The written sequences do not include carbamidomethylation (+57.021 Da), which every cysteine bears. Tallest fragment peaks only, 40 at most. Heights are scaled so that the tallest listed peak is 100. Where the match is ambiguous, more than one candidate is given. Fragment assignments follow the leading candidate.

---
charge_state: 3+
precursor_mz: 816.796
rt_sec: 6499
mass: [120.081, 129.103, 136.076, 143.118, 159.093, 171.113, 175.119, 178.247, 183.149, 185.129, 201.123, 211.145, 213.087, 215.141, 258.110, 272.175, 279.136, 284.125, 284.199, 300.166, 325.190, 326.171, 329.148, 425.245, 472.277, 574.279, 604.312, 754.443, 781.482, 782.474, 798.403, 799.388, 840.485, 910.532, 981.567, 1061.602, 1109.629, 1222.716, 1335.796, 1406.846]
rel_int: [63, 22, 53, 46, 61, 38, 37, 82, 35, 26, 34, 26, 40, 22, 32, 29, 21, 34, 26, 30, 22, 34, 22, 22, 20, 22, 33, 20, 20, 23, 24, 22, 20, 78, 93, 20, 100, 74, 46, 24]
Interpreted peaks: y(1)+ +R (175.119), y(6)+ (782.474), y(8)+ +GA (910.532), y(9)+ +A (981.567), y(10)+ +Q (1109.629), y(11)+ +L (1222.716), y(12)+ +L (1335.796), y(13)+ +A (1406.846), y(14)++ +T (754.443), y(16)++ +TA (840.485), b(2)+ +GI (171.113), b(3)+ +L (284.199), a(2)+ (143.118), internal-AL (185.129), internal-VT (201.123), Imm-W (159.093)
Peptide call: GILWEAVTATALLQAGAHILLMR (prob. 0.99)
Monoisotopic mass: 2447.3723 Da
Share of listed intensity explained: 50%
Cleavages seen: 12 of 22
Source protein: Corrinoid/iron-sulfur protein small subunit (acsD, Q07341)
Organism: Moorella thermoacetica
Neutral mass: 2447.366 Da
Residues the ladder does not order: G1-I2, W4-V7, T8-A9, G16-A17, H18-M22

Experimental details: Sample organism: Moorella thermoacetica ATCC 39073. Recorded for this sample: strain: ATCC 39073. Digestion: trypsin. Mass spectrometer Orbitrap Fusion Lumos, fragmentation HCD.